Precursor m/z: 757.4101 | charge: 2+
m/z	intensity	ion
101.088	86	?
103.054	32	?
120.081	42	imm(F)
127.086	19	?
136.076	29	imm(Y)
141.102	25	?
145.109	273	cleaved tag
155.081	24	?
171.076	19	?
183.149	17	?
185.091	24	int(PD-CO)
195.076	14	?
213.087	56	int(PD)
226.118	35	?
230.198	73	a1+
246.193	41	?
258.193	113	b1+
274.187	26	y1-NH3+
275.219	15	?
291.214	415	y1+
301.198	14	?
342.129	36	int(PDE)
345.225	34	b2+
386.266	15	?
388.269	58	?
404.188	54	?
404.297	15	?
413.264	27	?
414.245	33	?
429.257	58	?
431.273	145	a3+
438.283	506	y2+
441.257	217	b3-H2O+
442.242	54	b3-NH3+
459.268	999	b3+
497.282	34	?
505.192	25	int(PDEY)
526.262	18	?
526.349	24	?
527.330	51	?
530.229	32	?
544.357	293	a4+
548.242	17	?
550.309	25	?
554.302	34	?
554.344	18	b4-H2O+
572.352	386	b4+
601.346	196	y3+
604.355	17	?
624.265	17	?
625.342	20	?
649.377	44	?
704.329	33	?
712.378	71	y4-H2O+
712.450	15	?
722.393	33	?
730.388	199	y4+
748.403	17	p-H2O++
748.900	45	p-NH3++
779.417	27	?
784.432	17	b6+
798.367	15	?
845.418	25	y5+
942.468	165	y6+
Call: [iTRAQ4plex]-ISNIPDEYFK[iTRAQ4plex]
Match probability: 99%
Chemical formula: C65[13C]6H108N14[15N]2O20; Theoretical neutral mass: 1512.8068 Da; Intensity explained: 81%; Bonds covered: 9 of 9; Source protein: Lumican (LUM, P51884); Species: Homo sapiens; Order not fixed by the main ion series: none

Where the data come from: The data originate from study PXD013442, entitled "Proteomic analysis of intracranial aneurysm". The sample originates from Homo sapiens. The sample: material: brain vessel tissue; groups in itraq mix: control and three intracranial aneurysm subgroups (pooled). Proteins were cut into peptides with trypsin. Spectra were recorded on LTQ Orbitrap using HCD fragmentation.